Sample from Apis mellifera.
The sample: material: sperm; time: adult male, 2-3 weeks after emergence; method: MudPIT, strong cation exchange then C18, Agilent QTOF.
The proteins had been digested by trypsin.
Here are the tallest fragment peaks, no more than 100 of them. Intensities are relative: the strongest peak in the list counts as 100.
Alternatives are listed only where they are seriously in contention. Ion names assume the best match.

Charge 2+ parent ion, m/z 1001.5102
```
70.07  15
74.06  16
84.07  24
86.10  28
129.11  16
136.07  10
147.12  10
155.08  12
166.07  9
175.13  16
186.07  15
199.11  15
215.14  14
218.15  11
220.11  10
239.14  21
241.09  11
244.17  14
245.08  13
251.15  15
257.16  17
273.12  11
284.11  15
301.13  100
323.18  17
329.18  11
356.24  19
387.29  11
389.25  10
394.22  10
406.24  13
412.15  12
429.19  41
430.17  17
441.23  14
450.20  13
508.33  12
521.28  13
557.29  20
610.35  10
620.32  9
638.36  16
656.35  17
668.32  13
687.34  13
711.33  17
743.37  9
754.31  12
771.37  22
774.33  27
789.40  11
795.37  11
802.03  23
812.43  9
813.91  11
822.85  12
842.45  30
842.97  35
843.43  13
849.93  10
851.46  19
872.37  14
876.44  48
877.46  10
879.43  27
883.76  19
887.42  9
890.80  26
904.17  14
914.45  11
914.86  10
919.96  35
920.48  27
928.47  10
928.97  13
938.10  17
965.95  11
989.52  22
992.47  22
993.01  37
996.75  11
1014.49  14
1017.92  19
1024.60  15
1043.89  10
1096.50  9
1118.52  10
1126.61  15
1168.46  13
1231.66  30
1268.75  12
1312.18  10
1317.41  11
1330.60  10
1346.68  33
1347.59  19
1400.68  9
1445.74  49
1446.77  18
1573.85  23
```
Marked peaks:
| m/z | ion |
|---|---|
| 86.10 | Imm-L/I |
| 129.11 | y1-H2O |
| 136.07 | Imm-Y |
| 147.12 | y1 |
| 245.08 | internal DE |
| 257.16 | internal QK |
| 301.13 | b2 |
| 394.22 | internal HQK |
| 412.15 | b3-NH3 |
| 429.19 | b3 |
| 557.29 | b4 |
| 638.36 | b5-H2O |
| 656.35 | b5 |
| 771.37 | b6 |
| 789.40 | y8 |
| 842.45 | y16-H2O++ |
| 842.97 | y16-NH3++ |
| 843.43 | b15++ |
| 851.46 | y16++ |
| 876.44 | y9 |
| 877.46 | y9 isotope |
| 919.96 | y17++ |
| 920.48 | y17++ isotope |
| 928.47 | b17++ |
| 928.97 | b17++ isotope |
| 989.52 | y10 |
| 992.47 | prec-H2O++ |
| 993.01 | prec-NH3++ |
| 1126.61 | b9 |
| 1231.66 | y12 |
| 1346.68 | y13 |
| 1445.74 | y14 |
| 1573.85 | y15 |
Ranking:
#1 YHQKVDELISSAQDAAVK (very high, 99%)
Modifications: none
Formula: C87H140N24O30
Calculated mass: 2001.0167 Da
Mass error: -5.4 ppm
Organism: Apis mellifera